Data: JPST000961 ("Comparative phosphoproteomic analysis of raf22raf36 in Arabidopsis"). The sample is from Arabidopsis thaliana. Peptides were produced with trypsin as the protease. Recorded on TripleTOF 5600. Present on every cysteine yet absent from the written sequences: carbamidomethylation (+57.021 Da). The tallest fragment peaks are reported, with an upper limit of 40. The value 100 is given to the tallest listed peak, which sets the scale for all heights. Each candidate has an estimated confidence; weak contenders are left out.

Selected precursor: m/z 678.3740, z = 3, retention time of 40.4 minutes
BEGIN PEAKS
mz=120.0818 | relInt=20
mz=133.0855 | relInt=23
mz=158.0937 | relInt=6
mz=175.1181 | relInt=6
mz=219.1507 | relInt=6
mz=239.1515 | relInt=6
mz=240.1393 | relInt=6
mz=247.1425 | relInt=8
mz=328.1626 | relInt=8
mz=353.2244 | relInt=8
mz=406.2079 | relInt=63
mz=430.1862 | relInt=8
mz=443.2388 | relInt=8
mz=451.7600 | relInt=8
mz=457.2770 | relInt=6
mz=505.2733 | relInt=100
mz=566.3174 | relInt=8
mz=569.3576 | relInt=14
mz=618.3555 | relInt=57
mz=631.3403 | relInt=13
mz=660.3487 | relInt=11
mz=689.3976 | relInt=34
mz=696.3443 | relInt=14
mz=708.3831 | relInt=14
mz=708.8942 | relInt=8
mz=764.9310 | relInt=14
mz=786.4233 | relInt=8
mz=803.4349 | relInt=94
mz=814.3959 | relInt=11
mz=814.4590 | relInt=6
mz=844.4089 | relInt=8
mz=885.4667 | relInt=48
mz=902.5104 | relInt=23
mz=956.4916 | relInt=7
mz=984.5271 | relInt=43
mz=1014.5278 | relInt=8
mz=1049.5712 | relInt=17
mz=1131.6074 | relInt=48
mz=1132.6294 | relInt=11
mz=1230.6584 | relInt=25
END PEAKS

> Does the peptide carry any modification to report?
No, nothing to report.

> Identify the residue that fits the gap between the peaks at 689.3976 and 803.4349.
The residue mass of asparagine (N) is 114.0429, which matches the gap of 114.0373.

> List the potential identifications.
KLDVLSNDVFVNALVSSGR (prob. 99%)

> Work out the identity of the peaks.
- 505.2733: y5
- 803.4349: y8
- 406.2079: y4
- 618.3555: y6
- 885.4667: b8
- 1131.6074: b10
- 984.5271: b9
- 689.3976: y7
- 1230.6584: b11
- 902.5104: y9
- 120.0818: F immonium
- 1049.5712: y10
- 708.3831: b13^2
- 569.3576: b5
- 764.9310: b14^2
- 247.1425: VF internal
- 443.2388: b8^2
- 451.7600: y9^2
- 566.3174: y11-17^2
- 786.4233: y8-17
- 814.4590: b15^2
- 158.0937: y1-17
- 175.1181: y1
- 219.1507: VF-28 internal

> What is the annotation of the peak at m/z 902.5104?
m/z 902.5104 is assigned as y9, that is, the last 9 residues (VNALVSSGR), charge 1+.

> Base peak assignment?
m/z 505.2733 corresponds to y5, i.e. the last 5 residues (VSSGR), charge 1+.

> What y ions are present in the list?
y1, y4, y5, y6, y7, y8, y9 and y10.

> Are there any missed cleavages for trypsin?
1 (after K1).